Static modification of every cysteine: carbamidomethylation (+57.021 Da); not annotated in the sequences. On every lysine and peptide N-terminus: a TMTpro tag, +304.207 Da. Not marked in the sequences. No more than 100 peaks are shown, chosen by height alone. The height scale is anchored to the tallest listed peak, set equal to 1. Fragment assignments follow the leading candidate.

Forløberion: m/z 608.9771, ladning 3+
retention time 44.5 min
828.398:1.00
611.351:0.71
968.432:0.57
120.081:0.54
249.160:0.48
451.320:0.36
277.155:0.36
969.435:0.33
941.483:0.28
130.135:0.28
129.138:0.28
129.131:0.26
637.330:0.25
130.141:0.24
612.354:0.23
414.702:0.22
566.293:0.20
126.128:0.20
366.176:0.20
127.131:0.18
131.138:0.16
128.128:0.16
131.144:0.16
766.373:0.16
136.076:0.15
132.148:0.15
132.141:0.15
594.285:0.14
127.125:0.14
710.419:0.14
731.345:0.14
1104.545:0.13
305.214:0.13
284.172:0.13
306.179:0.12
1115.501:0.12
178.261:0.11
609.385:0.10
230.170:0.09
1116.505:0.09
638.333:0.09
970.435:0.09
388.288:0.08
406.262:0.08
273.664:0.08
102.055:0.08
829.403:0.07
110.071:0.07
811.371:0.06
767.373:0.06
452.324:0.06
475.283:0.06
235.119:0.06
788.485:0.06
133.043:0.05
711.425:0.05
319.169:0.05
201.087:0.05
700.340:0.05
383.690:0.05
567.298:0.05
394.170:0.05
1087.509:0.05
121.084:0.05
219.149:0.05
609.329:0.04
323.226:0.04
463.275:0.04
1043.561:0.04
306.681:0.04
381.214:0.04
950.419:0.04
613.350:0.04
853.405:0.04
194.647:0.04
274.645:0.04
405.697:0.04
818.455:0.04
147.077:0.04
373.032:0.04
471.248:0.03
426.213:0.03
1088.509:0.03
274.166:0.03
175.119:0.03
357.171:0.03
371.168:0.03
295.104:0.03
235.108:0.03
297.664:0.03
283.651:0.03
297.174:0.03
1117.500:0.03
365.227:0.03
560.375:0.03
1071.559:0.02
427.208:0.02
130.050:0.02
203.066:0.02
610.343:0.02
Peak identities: [(451.32, "y1+ +K"), (611.35, "y2+ +C"), (306.18, "y2++"), (710.42, "y3+ +V"), (406.26, "b1+ +T"), (566.29, "b2+ +C"), (637.33, "b3+ +A"), (766.37, "b4+ +E"), (853.41, "b5+ +S"), (968.43, "b6+ +D"), (1115.50, "b7+ +F"), (297.66, "y2-NH3++"), (950.42, "b6-H2O+"), (1087.51, "a7+"), (102.06, "imm. E"), (120.08, "imm. F"), (133.04, "imm. C(cam)"), (305.21, "cleaved tag"), (126.13, "reporter ion"), (127.13, "reporter ion"), (127.13, "reporter ion"), (128.13, "reporter ion"), (129.13, "reporter ion"), (129.14, "reporter ion"), (130.14, "reporter ion"), (130.14, "reporter ion"), (131.14, "reporter ion"), (131.14, "reporter ion"), (132.14, "reporter ion"), (132.15, "reporter ion"), (121.08, "imm. F isotope"), (306.68, "y2++ isotope"), (452.32, "y1+ isotope"), (567.30, "b2+ isotope"), (612.35, "y2+ isotope"), (638.33, "b3+ isotope"), (711.43, "y3+ isotope"), (767.37, "b4+ isotope"), (969.44, "b6+ isotope"), (970.44, "b6+ 2nd isotope"), (1088.51, "a7+ isotope"), (1116.51, "b7+ isotope"), (1117.50, "b7+ 2nd isotope")]
Match: TCAESDFVCK
Match probability: 99%
Modifications: only the fixed ones | Formula: C65[13C]14H127N15[15N]4O25S2 | Mass error: +2.8 ppm | Share of listed intensity explained: 58% | Cleavages seen: 9 of 9 | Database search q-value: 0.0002 | Protein match: Very low-density lipoprotein receptor (Vldlr, P98156) | Position in protein: 71-80 | Precursor neutral mass: 1823.909 Da | Residues the ladder does not order: none

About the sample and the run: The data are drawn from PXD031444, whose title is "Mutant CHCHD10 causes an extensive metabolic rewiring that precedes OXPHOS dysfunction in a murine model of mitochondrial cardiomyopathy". Organism: Mus musculus. Sample details: material: heart. Enzymatic digestion was performed using trypsin. Instrument: Orbitrap Fusion Lumos; fragmentation: HCD.